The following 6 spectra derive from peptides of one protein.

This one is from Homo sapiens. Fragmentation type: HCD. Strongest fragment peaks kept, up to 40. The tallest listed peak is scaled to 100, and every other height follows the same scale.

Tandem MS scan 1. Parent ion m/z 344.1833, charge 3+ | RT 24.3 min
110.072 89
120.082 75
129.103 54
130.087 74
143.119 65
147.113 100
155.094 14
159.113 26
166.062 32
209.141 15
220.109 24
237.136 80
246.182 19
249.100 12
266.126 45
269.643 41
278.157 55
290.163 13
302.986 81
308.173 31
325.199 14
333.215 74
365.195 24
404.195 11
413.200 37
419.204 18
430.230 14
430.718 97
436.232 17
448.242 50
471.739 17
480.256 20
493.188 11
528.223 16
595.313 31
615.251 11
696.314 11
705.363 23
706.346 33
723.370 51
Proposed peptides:
1) AVHQFDSVK [0.99]
Peaks accounted for: 110.072 is imm(H) | 120.082 is imm(F) | 129.103 is y1-H2O | 130.087 is y1-NH3 | 143.119 is a2 | 147.113 is y1 | 209.141 is internal VH-CO | 237.136 is internal VH | 246.182 is y2 | 266.126 is internal HQ | 290.163 is b3-H2O | 308.173 is b3 | 333.215 is y3 | 365.195 is internal VHQ | 419.204 is b4-NH3 | 430.230 is y4-H2O | 430.718 is y7++ | 436.232 is b4 | 448.242 is y4 | 471.739 is y8-NH3++ | 480.256 is y8++ | 528.223 is internal HQFD | 595.313 is y5 | 705.363 is y6-H2O | 706.346 is y6-NH3 | 723.370 is y6

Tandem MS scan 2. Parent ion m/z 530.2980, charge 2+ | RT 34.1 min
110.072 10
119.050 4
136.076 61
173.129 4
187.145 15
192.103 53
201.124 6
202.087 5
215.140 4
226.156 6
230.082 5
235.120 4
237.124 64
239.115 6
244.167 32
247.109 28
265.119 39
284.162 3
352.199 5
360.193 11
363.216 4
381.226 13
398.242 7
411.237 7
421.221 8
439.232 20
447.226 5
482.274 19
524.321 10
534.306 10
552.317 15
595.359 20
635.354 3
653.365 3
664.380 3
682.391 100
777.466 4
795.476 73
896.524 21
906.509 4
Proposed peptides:
1) YTISITHPK [0.99]
Peaks accounted for: 110.072 is imm(H) | 136.076 is imm(Y) | 173.129 is internal IS-CO | 187.145 is internal TI-CO | 201.124 is internal IS | 215.140 is internal TI | 226.156 is y2-H2O | 235.120 is internal HP | 237.124 is a2 | 239.115 is internal TH | 244.167 is y2 | 247.109 is b2-H2O | 265.119 is b2 | 352.199 is internal ITH | 360.193 is b3-H2O | 363.216 is y3-H2O | 381.226 is y3 | 398.242 is y7++ | 439.232 is internal SITH | 447.226 is b4-H2O | 482.274 is y4 | 595.359 is y5 | 664.380 is y6-H2O | 682.391 is y6 | 777.466 is y7-H2O | 795.476 is y7 | 896.524 is y8

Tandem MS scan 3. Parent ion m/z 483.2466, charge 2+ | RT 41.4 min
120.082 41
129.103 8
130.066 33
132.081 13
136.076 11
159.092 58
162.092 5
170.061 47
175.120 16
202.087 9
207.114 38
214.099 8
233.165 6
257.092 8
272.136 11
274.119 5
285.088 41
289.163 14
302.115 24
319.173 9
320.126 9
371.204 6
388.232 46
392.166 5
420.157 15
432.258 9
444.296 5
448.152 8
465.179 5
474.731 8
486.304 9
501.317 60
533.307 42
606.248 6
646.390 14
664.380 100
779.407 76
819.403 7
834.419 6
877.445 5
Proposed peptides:
1) WDYLVNR [0.99]
Peaks accounted for: 136.076 is imm(Y) | 159.092 is imm(W) | 175.120 is y1 | 272.136 is y2-NH3 | 274.119 is a2 | 289.163 is y2 | 302.115 is b2 | 371.204 is y3-NH3 | 388.232 is y3 | 465.179 is b3 | 474.731 is parent-NH3++ | 501.317 is y4 | 664.380 is y5 | 779.407 is y6

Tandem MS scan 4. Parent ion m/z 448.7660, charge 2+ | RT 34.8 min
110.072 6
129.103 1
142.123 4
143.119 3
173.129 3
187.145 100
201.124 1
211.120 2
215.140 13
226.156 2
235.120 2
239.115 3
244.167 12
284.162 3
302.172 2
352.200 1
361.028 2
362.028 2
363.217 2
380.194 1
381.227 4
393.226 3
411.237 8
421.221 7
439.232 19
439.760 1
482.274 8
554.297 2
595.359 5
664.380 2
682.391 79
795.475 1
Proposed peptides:
1) TISITHPK [0.99]
Peaks accounted for: 110.072 is imm(H) | 129.103 is y1-H2O | 173.129 is internal IS-CO | 187.145 is a2 | 201.124 is internal IS | 211.120 is internal TH-CO | 215.140 is b2 | 226.156 is y2-H2O | 235.120 is internal HP | 239.115 is internal TH | 244.167 is y2 | 284.162 is b3-H2O | 302.172 is b3 | 352.200 is internal ITH | 363.217 is y3-H2O | 381.227 is y3 | 439.232 is internal SITH | 439.760 is parent-H2O++ | 482.274 is y4 | 595.359 is y5 | 664.380 is y6-H2O | 682.391 is y6 | 795.475 is y7

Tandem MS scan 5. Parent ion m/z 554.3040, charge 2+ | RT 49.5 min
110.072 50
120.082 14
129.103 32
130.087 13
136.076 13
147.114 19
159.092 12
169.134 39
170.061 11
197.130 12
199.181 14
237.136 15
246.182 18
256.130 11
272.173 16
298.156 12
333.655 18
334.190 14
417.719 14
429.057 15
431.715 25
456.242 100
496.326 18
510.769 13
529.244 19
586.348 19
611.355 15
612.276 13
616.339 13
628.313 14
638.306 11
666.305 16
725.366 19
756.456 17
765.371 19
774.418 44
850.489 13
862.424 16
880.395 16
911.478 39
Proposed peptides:
1) PVHYDLHVK [0.99]
Peaks accounted for: 110.072 is imm(H) | 129.103 is y1-H2O | 130.087 is y1-NH3 | 136.076 is imm(Y) | 147.114 is y1 | 169.134 is a2 | 197.130 is b2 | 237.136 is internal VH | 246.182 is y2 | 334.190 is b3 | 431.715 is b7++ | 456.242 is y7++ | 496.326 is y4 | 529.244 is internal HYDL | 611.355 is y5 | 612.276 is b5 | 725.366 is b6 | 774.418 is y6 | 862.424 is b7 | 911.478 is y7

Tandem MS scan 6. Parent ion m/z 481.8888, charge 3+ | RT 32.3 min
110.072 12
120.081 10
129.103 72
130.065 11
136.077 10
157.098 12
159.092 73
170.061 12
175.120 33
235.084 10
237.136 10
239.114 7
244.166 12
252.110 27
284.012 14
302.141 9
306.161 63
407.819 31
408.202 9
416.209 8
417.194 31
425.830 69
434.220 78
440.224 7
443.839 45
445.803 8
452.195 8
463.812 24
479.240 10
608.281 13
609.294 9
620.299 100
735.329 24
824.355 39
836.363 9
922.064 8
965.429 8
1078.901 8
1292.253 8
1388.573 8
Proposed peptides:
1) GVNHAETDWQMR [0.99]
Peaks accounted for: 110.072 is imm(H) | 129.103 is a2 | 157.098 is b2 | 159.092 is imm(W) | 175.120 is y1 | 252.110 is internal NH | 302.141 is y4-NH3++ | 306.161 is y2 | 408.202 is b4 | 416.209 is y3-H2O | 417.194 is y3-NH3 | 434.220 is y3 | 479.240 is b5 | 608.281 is b6 | 620.299 is y4 | 735.329 is y5 | 824.355 is b8 | 965.429 is y7

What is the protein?
Glutamyl aminopeptidase (ENPEP, Q07075).

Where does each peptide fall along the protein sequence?
PVHYDLHVK (99-107), YTISITHPK (243-251), TISITHPK (244-251), AVHQFDSVK (290-298), GVNHAETDWQMR (426-437), WDYLVNR (875-881).

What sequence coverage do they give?
They cover 46 of 957 residues (5%).